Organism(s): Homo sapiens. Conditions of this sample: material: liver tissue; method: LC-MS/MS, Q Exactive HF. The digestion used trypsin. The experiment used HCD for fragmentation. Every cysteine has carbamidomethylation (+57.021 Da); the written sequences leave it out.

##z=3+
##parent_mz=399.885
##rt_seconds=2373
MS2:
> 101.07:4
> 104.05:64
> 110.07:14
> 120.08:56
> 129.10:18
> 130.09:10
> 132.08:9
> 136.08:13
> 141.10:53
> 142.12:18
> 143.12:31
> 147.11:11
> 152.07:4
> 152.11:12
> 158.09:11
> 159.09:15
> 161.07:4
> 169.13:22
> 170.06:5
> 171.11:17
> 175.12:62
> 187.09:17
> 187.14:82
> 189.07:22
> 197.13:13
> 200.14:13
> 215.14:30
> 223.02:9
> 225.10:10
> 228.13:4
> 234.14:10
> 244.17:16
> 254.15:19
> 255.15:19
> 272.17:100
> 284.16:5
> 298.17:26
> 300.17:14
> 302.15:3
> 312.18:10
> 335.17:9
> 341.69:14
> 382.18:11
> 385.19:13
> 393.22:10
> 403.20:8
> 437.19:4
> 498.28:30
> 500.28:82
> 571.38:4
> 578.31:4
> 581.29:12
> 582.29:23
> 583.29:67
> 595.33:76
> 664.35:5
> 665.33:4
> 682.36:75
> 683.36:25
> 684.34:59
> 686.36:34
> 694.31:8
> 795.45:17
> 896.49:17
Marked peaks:
y1 +R: 175.12
y2 +H: 312.18
y4 +VS: 498.28
y5 +P: 595.33
y5^2: 298.17
y6 +S: 682.36
y6^2: 341.69
y7 +I: 795.45
y8 +T: 896.49
b2 +MG: 189.07
b3 +I: 302.15
b4 +T: 403.20
y1-NH3: 158.09
y3-NH3: 382.18
y5-NH3: 578.31
y6-H2O: 664.35
y6-NH3: 665.33
b4-H2O: 385.19
a2: 161.07
internal SPV: 284.16
M immonium: 104.05
H immonium: 110.07
Suggested sequence: MGITISPVSHR (99%)
Modifications: none
Molecular formula: C51H88N16O15S
Calculated mass: 1196.6336 Da
Intensity explained: 33%
Bonds covered: 8 of 10
Order not shown by the fragments: M1-G2, V8-S9